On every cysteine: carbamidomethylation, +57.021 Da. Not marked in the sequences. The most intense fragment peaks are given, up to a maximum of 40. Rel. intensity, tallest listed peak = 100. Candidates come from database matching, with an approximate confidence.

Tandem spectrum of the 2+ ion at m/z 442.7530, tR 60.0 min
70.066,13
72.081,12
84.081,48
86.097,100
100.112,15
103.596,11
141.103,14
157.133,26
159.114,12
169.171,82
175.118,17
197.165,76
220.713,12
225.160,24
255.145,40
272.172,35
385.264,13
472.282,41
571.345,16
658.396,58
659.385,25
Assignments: 70.07: immonium P | 86.10: immonium L/I | 157.13: a2 | 175.12: y1 | 255.15: y2-NH3 | 272.17: y2 | 571.35: y4
Call: LAELWPR
Reliability: fairly high, 95%
PTMs: none; Monoisotopic mass: 883.4916 Da; Share of listed intensity explained: 36%; Neutral mass: 883.491 Da; Order taken from the database: L1-E3, L4-W5

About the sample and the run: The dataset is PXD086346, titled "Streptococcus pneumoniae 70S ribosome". Species sampled: Streptococcus pneumoniae TIGR4. Cleaved with trypsin. What were the spectra measured on? Q Exactive HF.